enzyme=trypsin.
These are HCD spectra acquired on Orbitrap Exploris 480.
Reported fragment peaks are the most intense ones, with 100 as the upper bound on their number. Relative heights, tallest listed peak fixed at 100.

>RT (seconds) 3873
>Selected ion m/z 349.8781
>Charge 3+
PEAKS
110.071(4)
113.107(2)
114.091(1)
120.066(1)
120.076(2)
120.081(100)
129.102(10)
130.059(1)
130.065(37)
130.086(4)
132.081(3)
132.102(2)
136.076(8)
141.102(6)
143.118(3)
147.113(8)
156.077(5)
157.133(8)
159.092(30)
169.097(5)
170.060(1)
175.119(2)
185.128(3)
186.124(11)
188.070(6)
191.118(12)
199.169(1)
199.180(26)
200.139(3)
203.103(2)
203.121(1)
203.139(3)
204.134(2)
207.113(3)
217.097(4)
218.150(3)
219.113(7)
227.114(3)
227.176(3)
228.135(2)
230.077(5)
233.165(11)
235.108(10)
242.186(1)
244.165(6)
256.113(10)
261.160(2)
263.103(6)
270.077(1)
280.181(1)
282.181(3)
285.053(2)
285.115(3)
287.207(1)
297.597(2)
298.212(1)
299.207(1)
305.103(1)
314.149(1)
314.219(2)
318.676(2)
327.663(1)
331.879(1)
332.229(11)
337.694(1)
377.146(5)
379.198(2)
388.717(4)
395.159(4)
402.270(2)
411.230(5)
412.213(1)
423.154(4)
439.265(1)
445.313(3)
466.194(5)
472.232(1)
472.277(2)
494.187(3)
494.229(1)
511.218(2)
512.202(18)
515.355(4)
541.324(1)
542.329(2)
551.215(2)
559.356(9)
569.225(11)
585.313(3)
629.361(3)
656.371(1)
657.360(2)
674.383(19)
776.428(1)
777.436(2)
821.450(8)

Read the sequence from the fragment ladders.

Since the precursor at m/z 349.8781 has charge 3+, its neutral mass is 1046.612 Da.

y series read C-terminus first; origin at water plus a proton (19.018):
y1 147.113: +128.095 = K
y ion 445.313: +298.200 = unidentified residues
y ion 559.356: +114.043 = N
y ion 674.383: +115.027 = D
y ion 821.450: +147.067 = F
Step from the final y ion to the whole peptide (MH+): 226.17 = a mass that would fit L/I + L/I

Combined: [226.17]FDN[298.200]K. These steps give only the mass of each gap.

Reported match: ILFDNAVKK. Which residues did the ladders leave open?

226.17 = IL (calculated 226.168)
298.200 = AVK (calculated 298.200)
Whole peptide: calculated 1046.612 Da, measured 1046.612.

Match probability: 99%
Ion assignments:
120.081: Imm-F
129.102: y1-H2O
130.086: y1-NH3
147.113: y1
199.180: a2
227.176: b2
280.181: y5++
299.207: internal-AVK
337.694: y6++
377.146: internal-FDN
411.230: y7++
445.313: y4
542.329: y5-NH3
559.356: y5
656.371: y6-H2O
657.360: y6-NH3
674.383: y6
821.450: y7